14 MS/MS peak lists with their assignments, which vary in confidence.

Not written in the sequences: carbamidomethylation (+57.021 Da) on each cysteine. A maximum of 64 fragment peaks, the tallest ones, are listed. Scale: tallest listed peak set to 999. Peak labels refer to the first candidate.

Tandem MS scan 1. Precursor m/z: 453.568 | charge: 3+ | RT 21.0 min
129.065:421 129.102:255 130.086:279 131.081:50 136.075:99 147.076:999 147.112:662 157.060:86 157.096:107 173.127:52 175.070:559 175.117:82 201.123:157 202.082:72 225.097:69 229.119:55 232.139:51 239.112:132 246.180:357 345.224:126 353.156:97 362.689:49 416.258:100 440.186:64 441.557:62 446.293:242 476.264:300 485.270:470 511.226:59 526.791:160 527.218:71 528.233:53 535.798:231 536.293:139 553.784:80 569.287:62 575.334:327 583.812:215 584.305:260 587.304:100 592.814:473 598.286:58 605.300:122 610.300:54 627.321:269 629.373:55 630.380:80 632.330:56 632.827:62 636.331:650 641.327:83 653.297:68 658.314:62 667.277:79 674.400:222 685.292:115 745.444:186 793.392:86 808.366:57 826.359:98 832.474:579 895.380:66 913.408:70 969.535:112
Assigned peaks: y1 +K 147.11, y2 +V 246.18, y4 +SL 446.29, y5 +E 575.33, y6 +V 674.40, y7 +A 745.44, y8 +S 832.47, y9 +H 969.54, y9^2 485.27, y10^2 +T 535.80, y11^2 +N 592.81, y12^2 +S 636.33, b2 +SS 175.07, b5 +NTH 527.22, b7 +SA 685.29, b9 +VE 913.41, y1-H2O 129.10, y1-NH3 130.09, y9-H2O^2 476.26, y10-H2O^2 526.79, y11-H2O^2 583.81, y11-NH3^2 584.31, y12-H2O^2 627.32, b2-H2O 157.06, b7-H2O 667.28, b9-H2O 895.38, b12-NH3^2 598.29, a2 147.08, internal-SL-CO 173.13, internal-SL 201.12, internal-SN 202.08, internal-HS 225.10, internal-VE 229.12, internal-TH 239.11, internal-NTH 353.16, internal-SNTH 440.19
Peptide matches:
1. SSNTHSAVESLVK - high, 99%
Formula: C56H95N17O22
Explained intensity: 78%
From protein: COP9 signalosome complex subunit 3 (csn-3, Q9N425)
Taxon: Caenorhabditis elegans

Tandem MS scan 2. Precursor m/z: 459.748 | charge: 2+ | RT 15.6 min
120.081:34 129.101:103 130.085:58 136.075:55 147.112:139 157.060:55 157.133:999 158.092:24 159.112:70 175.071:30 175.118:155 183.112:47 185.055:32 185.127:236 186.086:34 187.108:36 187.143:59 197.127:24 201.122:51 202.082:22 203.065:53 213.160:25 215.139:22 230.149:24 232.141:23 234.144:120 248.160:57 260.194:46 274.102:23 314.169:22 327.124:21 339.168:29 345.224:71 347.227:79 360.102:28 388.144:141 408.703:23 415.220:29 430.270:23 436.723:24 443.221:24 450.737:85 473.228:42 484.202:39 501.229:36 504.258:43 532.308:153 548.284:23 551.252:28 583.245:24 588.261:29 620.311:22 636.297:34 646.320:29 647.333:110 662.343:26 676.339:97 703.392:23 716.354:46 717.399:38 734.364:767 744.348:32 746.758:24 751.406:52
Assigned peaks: y1 +K 147.11, y2 +S 234.14, y3 +I 347.23, y5 +AN 532.31, y6 +D 647.33, y7 +S 734.36, b2 +AL 185.13, y1-H2O 129.10, y1-NH3 130.09, y7-H2O 716.35, y8-H2O^2 415.22, a2 157.13, precursor-H2O^2 450.74, internal-AN-CO 158.09, internal-SD-CO 175.07, internal-LS-H2O 183.11, internal-SD-H2O 185.06, internal-AN 186.09, internal-LS 201.12, internal-SD 203.07, internal-SDA 274.10, internal-SDAN 388.14
Peptide matches:
1. ALSDANISK - high, 99%
Formula: C38H67N11O15
Explained intensity: 68%
From protein: Laminin subunit beta-1 (lam-1, O44565)
Taxon: Caenorhabditis elegans

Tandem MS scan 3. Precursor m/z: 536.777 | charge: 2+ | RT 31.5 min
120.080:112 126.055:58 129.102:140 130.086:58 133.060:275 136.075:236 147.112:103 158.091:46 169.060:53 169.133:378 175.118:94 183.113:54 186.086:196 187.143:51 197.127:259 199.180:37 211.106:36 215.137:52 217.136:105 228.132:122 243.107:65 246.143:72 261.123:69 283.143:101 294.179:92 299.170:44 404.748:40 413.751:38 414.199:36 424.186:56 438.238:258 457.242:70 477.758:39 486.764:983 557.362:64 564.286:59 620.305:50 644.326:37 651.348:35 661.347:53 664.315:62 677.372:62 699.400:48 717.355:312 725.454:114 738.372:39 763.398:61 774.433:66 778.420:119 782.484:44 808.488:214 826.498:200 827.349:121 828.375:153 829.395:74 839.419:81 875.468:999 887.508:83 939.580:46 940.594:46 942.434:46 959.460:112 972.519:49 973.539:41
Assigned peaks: y1 +K 147.11, y2 +F 294.18, y3 +Y 457.24, y4 +Y 620.31, y5 +P 717.36, y7 +NQ 959.46, b2 +IN 228.13, y1-H2O 129.10, y1-NH3 130.09, y7-NH3 942.43, b2-NH3 211.11, Imm-F 120.08, Imm-Y 136.08
Peptide matches:
1. INQPYYFK - high, 99%
Formula: C53H73N11O13
Explained intensity: 19%
From protein: Suppressor of Ty 6 homolog (emb-5, P34703)
Taxon: Caenorhabditis elegans

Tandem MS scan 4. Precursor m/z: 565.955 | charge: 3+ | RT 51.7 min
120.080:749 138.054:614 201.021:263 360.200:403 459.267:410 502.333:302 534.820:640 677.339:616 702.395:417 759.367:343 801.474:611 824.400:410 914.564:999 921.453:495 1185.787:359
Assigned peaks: y3 +GQR 360.20, y4 +V 459.27, y6 +SM 677.34, y7 +F 824.40, b7 759.37, Imm-F 120.08
Peptide matches:
1. LSPNSPYLFSMVGQR - fairly high, 90%
Formula: C76H118N20O22S
Explained intensity: 38%
From protein: Protein unc-33 (unc-33, Q01630)
Taxon: Caenorhabditis elegans

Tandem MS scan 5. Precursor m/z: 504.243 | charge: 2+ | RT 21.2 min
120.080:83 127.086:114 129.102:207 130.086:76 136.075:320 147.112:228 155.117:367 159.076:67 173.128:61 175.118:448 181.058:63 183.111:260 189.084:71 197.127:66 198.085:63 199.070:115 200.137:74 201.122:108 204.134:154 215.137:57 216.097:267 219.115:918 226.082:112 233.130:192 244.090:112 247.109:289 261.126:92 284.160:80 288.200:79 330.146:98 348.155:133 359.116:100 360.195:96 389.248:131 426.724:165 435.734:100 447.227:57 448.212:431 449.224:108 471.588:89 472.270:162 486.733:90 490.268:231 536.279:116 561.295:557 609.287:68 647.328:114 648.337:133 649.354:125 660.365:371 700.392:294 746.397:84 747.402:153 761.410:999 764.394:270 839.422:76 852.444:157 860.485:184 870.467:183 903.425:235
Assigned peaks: y1 +R 175.12, y2 +L 288.20, y3 +T 389.25, y4 +M[Oxidation] 536.28, y5 +L 649.35, y6 +D 764.39, y7^2 +E 447.23, b2 +NE 244.09, b3 +D 359.12, y6-CH4SO 700.39, y6-H2O 746.40, b2-H2O 226.08, a2 216.10
Peptide matches:
1. NEDLM[Oxidation]TLR - high, 99%
Formula: C40H70N12O16S
Explained intensity: 20%
From protein: Protein ECT2 (ect-2, Q9U364)
Taxon: Caenorhabditis elegans

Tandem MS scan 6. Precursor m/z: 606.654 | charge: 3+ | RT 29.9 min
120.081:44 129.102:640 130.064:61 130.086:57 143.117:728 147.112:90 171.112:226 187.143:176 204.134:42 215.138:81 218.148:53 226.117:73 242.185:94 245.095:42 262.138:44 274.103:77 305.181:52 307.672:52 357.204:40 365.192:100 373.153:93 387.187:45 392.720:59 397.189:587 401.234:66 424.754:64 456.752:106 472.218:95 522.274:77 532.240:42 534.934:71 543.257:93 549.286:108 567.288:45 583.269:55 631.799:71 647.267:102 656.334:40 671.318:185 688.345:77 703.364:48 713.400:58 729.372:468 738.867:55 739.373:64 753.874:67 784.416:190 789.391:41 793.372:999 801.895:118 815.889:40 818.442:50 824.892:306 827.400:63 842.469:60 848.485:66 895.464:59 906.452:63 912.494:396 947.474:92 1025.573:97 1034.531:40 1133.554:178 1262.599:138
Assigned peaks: y1 +K 147.11, y2 +D 262.14, y5 +SSI 549.29, y7 +PM[Oxidation] 793.37, y7^2 397.19, y8 +I 906.45, b2 +IK 242.19, b5^2 +PQM[Oxidation] 307.67, b6 +V 713.40, b6^2 357.20, b7^2 +A 392.72, b8 +Q 912.49, b8^2 456.75, b9 +I 1025.57, y1-H2O 129.10, y1-NH3 130.09, y7-CH4SO 729.37, y7-CH4SO^2 365.19, b8-NH3 895.46, internal-PQM[Oxidation] 373.15, internal-PQM[Oxidation]V 472.22, internal-PM[Oxidation]SSI 532.24, internal-PQM[Oxidation]VA 543.26, internal-PM[Oxidation]SSID 647.27, internal-PQM[Oxidation]VAQ 671.32
Peptide matches:
1. IKPQM[Oxidation]VAQIPM[Oxidation]SSIDK - high, 99%
Formula: C78H136N20O25S2
Explained intensity: 55%
From protein: FACT complex subunit spt-16 (spt-16, Q9N5R9)
Taxon: Caenorhabditis elegans

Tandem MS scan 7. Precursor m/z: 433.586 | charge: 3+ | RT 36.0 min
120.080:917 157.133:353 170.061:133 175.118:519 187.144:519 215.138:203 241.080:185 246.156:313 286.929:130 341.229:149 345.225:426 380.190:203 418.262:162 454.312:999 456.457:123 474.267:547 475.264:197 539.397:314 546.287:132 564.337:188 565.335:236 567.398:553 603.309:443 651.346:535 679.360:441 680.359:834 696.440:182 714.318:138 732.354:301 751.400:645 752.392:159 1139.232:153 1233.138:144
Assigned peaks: y1 +R 175.12, y2 +A 246.16, y3 +V 345.23, y4 +E 474.27, y5 +E 603.31, y6 +E 732.35, b3 +RIA 341.23, b4 +L 454.31, b5 +L 567.40, b6 +E 696.44
Peptide matches:
1. RIALLEEEVAR - high, 99%
Formula: C56H99N17O18
Explained intensity: 39%

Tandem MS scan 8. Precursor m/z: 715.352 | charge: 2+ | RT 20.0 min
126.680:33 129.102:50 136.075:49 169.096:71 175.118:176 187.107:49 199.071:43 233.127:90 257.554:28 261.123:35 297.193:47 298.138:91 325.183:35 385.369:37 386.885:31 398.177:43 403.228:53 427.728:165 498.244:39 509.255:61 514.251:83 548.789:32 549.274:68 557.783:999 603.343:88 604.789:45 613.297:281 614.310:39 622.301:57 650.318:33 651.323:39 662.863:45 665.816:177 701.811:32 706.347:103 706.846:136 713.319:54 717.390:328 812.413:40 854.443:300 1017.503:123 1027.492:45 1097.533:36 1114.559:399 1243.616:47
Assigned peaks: y1 +R 175.12, y3 +VE 403.23, y5 +SI 603.34, y6 +N 717.39, y7 +H 854.44, y7^2 427.73, y8 +Y 1017.50, y8^2 509.26, y9 +P 1114.56, y9^2 557.78, y10 +E 1243.62, y10^2 622.30, y11^2 +S 665.82, b2 +VS 187.11, b6 713.32, b9 +NSI 1027.49, b9^2 514.25, y9-NH3 1097.53, y9-H2O^2 548.79, y9-NH3^2 549.27, y10-H2O^2 613.30, b2-H2O 169.10, b3-H2O 298.14, precursor-H2O^2 706.35, precursor-NH3^2 706.85, internal-PY-CO 233.13, internal-PY 261.12, Imm-Y 136.08
Peptide matches:
1. VSEPYHNSIVER - fairly high, 90%
Formula: C62H96N18O21
Explained intensity: 86%
From protein: Phosphatidylinositol 3,4,5-trisphosphate 3-phosphatase and dual-specificity protein phosphatase daf-18 (daf-18, G5EE01)
Taxon: Caenorhabditis elegans

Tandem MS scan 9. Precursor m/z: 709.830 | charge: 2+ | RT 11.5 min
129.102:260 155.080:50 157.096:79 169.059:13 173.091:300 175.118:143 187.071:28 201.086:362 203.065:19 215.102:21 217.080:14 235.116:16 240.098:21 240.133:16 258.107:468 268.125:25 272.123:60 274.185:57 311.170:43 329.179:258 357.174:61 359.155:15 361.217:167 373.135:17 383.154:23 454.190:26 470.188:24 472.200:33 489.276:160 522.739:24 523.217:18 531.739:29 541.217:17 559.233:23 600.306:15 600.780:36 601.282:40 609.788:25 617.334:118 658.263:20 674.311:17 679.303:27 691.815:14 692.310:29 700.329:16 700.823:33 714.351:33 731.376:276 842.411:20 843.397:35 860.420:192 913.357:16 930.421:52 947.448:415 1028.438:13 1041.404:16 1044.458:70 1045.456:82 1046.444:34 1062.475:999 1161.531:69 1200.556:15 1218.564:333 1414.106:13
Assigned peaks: y1 +R 175.12, y2 +V 274.19, y3 +S 361.22, y4 +Q 489.28, y5 +Q 617.33, y6 +N 731.38, y7 +E 860.42, y8 +S 947.45, y9 +D 1062.48, y9^2 531.74, y11 +GV 1218.56, y11^2 609.79, y12^2 +E 674.31, b2 +AE 201.09, b3 +G 258.11, b4 +V 357.17, b5 +D 472.20, b6 +S 559.23, y5-NH3 600.31, y6-NH3 714.35, y7-H2O 842.41, y7-NH3 843.40, y8-NH3 930.42, y9-H2O 1044.46, y9-NH3 1045.46, y9-H2O^2 522.74, y11-H2O 1200.56, y11-H2O^2 600.78, b3-H2O 240.10, b5-H2O 454.19, b6-H2O 541.22, b10-NH3 1041.40, a2 173.09, a4 329.18, precursor-H2O^2 700.82, internal-GV-CO 129.10, internal-GV 157.10, internal-EG-H2O 169.06, internal-EG 187.07, internal-DS 203.07, internal-VD 215.10, internal-SE 217.08, internal-GVD 272.12, internal-GVDS 359.16, y11-H2O^2 M+1 601.28
Peptide matches:
1. AEGVDSENQQSVR - high, 99%
Formula: C55H91N19O25
Explained intensity: 92%
From protein: Asparagine synthetase domain-containing protein (CELE_M18.3, Q21555)
Taxon: Caenorhabditis elegans

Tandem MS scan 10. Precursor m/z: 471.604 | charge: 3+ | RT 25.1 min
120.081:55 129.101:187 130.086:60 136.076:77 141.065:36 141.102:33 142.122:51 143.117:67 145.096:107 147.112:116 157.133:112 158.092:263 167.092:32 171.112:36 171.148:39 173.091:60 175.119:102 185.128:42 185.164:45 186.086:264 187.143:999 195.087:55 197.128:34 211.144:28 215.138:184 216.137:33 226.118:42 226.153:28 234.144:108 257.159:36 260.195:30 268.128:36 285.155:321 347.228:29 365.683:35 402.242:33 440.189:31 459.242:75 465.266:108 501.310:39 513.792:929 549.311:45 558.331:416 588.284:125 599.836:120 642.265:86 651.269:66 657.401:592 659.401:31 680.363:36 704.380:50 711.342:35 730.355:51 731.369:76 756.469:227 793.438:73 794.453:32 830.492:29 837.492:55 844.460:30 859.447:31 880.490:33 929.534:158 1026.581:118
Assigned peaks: y1 +K 147.11, y2 +S 234.14, y3 +I 347.23, y6 +DEI 704.38, y8 +PK 929.53, y8^2 465.27, y9 +P 1026.58, y9^2 513.79, y10^2 +A 549.31, y11^2 +T 599.84, b2 +TI 215.14, y1-H2O 129.10, y1-NH3 130.09, y2-H2O 216.14, b2-H2O 197.13, a2 187.14, internal-TA-CO 145.10, internal-TA 173.09, internal-PK 226.15, internal-PPKDEI 680.36
Peptide matches:
1. TITAPPKDEIISK - high, 99%
Formula: C63H109N15O21
Explained intensity: 47%
From protein: Probable UDP-N-acetylglucosamine pyrophosphorylase (C36A4.4, Q18493)
Taxon: Caenorhabditis elegans

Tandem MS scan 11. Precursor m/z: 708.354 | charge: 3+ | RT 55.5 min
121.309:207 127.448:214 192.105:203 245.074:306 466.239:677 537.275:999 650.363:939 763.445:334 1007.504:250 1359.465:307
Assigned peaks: y4 466.24, y5 +A 537.28, y6 +L 650.36, y7 +L 763.45, y9 +DE 1007.50, internal-DE 245.07
Peptide matches:
1. SPATTCLLGSGADELLAGYAR - fairly high, 90%
Formula: C90H147N25O32S
Explained intensity: 79%
From protein: Asparagine synthetase domain-containing protein (CELE_M18.3, Q21555)
Taxon: Caenorhabditis elegans

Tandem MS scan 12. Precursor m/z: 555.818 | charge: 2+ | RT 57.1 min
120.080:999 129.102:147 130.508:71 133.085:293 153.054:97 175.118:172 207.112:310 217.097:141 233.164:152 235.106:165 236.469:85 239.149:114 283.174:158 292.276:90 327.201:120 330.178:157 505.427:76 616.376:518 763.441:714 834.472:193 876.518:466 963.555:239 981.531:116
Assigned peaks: y1 +R 175.12, y5 616.38, y6 +F 763.44, y7 +L 876.52, y8 +S 963.56, b2 +FS 235.11, b2-H2O 217.10, b3-H2O 330.18, a2 207.11, Imm-F 120.08
Peptide matches:
1. FSLFSQIIR - high, 99%
Formula: C53H83N13O13
Explained intensity: 69%
From protein: Small ribosomal subunit protein uS10 domain-containing protein (mrpl-48, O44159)
Taxon: Caenorhabditis elegans

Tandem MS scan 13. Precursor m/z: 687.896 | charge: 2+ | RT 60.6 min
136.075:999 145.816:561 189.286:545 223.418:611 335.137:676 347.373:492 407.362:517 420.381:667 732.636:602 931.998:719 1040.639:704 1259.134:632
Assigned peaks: y9 1040.64, b3 +YGN 335.14, Imm-Y 136.08
Peptide matches:
1. YGNPIVIMNLIK - low, 60%

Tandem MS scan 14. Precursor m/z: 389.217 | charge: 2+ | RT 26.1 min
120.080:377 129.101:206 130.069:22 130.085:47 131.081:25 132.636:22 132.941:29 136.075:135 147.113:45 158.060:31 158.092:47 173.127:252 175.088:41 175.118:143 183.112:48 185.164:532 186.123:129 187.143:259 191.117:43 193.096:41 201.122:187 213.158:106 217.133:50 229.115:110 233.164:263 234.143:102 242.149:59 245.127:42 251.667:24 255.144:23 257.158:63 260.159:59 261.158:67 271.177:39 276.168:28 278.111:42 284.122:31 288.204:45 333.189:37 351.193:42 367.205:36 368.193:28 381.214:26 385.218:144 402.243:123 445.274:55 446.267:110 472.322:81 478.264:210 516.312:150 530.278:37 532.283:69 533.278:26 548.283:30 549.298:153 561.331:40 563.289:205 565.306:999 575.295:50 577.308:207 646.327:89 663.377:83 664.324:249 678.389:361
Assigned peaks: y1 +R 175.12, y3 +SA 333.19, y4 +L 446.27, y5 +M 577.31, b2 +SL 201.12, b5 +MLS 532.28, y1-NH3 158.09, b2-H2O 183.11, a2 173.13
Peptide matches:
1. SLMLSAR - fairly high, 90%
Formula: C32H60N10O10S
Explained intensity: 15%
From protein: Probable glutaryl-CoA dehydrogenase, mitochondrial (F54D5.7, Q20772)
Taxon: Caenorhabditis elegans

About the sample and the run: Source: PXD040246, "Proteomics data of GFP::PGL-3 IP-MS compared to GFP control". The origin of the sample is Caenorhabditis elegans. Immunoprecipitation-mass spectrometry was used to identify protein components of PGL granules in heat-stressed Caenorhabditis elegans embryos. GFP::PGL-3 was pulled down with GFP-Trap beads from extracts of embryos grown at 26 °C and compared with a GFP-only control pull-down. Conditions of this sample: material: embryos; treatment: heat stress (26 °C); extract: GFP-Trap immunoprecipitation. Proteolysis: trypsin. Acquisition details: instrument Orbitrap Exploris 480, fragmentation HCD.